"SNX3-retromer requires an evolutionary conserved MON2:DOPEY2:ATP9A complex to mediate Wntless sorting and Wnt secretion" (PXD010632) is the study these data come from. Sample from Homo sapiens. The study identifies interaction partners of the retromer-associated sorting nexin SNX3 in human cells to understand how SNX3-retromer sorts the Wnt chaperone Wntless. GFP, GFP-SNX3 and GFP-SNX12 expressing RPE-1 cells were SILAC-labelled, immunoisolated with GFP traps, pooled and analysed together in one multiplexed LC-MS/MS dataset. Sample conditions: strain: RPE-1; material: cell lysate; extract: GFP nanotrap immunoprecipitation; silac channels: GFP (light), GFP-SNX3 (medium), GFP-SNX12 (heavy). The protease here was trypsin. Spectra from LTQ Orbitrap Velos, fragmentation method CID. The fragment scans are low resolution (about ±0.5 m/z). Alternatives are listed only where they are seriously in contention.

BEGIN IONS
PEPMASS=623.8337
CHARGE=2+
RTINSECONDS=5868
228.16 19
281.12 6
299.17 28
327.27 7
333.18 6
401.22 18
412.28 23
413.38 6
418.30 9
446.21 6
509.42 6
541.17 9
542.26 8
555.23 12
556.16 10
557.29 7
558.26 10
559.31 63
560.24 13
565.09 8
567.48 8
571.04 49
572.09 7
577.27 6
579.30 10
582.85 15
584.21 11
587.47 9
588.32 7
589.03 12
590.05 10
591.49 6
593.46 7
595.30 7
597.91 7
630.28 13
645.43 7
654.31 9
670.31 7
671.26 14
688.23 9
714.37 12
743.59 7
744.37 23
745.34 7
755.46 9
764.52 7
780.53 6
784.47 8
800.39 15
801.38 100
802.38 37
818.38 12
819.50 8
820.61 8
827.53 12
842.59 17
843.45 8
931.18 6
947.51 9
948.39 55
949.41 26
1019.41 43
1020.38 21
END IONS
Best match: LNAFGNAFLNR[Label:13C(6)15N(4)]
Certainty: 99%
Other possibilities: nothing close
Mods: a heavy SILAC label on R11; Formula: C50[13C]6H85N13[15N]4O15; Calculated mass: 1245.6494 Da; Precursor mass error: +2.8 ppm; Matched intensity: 60%; Neutral mass: 1245.653 Da; Order not fixed by the main ion series: L9-R11
Interpreted peaks:
- y(7), 801.38
- y(4), 559.31
- y(8), 948.39
- y(9), 1019.41
- y(7) isotope, 802.38
- y(2) or b(3), 299.17
- y(8) isotope, 949.41
- y(3), 412.28
- y(6), 744.37
- y(9) isotope, 1020.38
- b(2), 228.16
- y(7)++, 401.22
- b(7)-NH3, 671.26
- y(5), 630.28
- y(4) isotope, 560.24
- b(8)-NH3, 818.38
- b(7), 688.23
- a(4), 418.30
- y(10)++, 567.48
- y(7)-NH3, 784.47
- b(8)-NH3 isotope, 819.50
- y(6) isotope, 745.34
- b(7)-H2O, 670.31
- y(3) isotope, 413.38
- b(4), 446.21